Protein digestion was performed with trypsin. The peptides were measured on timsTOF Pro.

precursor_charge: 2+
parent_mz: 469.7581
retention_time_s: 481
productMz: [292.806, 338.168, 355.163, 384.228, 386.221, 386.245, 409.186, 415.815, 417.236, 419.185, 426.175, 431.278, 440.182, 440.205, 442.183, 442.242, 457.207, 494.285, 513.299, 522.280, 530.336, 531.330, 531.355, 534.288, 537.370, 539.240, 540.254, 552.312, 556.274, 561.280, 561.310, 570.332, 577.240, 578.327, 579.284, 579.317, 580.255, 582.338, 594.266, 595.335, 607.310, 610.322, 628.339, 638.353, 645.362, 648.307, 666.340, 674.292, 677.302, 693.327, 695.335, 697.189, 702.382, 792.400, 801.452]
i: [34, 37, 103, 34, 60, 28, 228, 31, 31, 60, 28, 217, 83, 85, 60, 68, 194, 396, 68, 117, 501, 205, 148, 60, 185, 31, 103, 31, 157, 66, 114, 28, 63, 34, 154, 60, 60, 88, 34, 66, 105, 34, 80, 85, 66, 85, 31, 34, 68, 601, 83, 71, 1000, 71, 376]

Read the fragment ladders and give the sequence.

The neutral mass calculated from the precursor m/z 469.7581 and charge 2+ is 937.502 Da.

y ladder from the C-terminus, baseline water + proton = 19.018:
y? 530.336: +511.318 = an open gap
y? 645.362: +115.026 = D
y? 702.382: +57.020 = G
y? 801.452: +99.070 = V
Last y -> MH+ (whole peptide): 137.06 = H

b ladder, read from the N-terminal end, beginning with a proton (1.007):
b? 409.186: +408.179 = an open gap
b? 522.280: +113.094 = L/I
b? 579.284: +57.004 = G
b? 693.327: +114.043 = N
b? 792.400: +99.073 = V
The whole peptide (MH+ - H2O) lies 128.10 above the last b ion, matching K

The match is HVGDLGNVK (calculated mass 937.498 Da). The steps do not tell L from I, so the letters chosen there are not shown by the ladders.

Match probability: 99%
What each peak is:
530.336: y5
645.362: y6
702.382: y7
801.452: y8
409.186: b4
522.280: b5
579.284: b6
693.327: b7
792.400: b8
513.299: y5-NH3
628.339: y6-NH3
561.280: b6-H2O
338.168: b7-H2O 2+
384.228: LGNV internal